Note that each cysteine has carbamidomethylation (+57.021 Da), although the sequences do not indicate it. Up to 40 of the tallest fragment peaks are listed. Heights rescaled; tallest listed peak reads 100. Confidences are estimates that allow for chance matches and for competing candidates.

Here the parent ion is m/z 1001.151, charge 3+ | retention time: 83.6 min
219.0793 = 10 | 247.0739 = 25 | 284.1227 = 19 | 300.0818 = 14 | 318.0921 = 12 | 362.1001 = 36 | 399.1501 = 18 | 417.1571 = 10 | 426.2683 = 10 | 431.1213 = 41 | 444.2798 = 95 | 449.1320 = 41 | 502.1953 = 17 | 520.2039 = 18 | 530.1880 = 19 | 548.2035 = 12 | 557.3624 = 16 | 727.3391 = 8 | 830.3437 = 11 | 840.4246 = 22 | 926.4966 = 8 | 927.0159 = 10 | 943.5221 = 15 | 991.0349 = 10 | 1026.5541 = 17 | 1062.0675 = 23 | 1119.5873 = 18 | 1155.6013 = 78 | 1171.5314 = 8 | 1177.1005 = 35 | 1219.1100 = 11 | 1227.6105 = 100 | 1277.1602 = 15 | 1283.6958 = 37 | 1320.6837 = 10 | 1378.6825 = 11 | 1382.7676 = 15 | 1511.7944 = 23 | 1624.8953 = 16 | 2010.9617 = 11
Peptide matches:
1) MDDSVTDDAAENLLEVKPDAWEIPTVK (prob. 99%)
Formula: C130H205N31O48S | From protein: EndoU domain-containing protein (100123127, A0A7M7TAS4) | Stretches of unproven order: M1-D2, N12-L13, P18-D19, A20-E22, P24-K27
Fragment matches: 1227.6105 (y22++) | 444.2798 (y4) | 1155.6013 (y10) | 449.1320 (b4) | 431.1213 (b4-H2O) | 1283.6958 (y11) | 362.1001 (b3) | 1177.1005 (y21++) | 247.0739 (b2) | 1511.7944 (y13) | 1062.0675 (y19++) | 530.1880 (b5-H2O) | 284.1227 (int PDA) | 520.2039 (a5) | 1119.5873 (y20++) | 502.1953 (int DAWE) | 1026.5541 (y18++) | 557.3624 (y5) | 1624.8953 (y14) | 1382.7676 (y12) | 943.5221 (y8) | 1277.1602 (y23++) | 300.0818 (int DDS-H2O) | 318.0921 (int DDS) | 548.2035 (b5) | 1219.1100 (y22-NH3++) | 219.0793 (a2) | 991.0349 (y17++) | 417.1571 (int DDSV) | 426.2683 (y4-H2O) | 1320.6837 (y24++) | 926.4966 (y16++)

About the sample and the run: This sample is of Nasonia vitripennis origin. Proteolysis was carried out with trypsin. The peptides were measured on Q Exactive HF.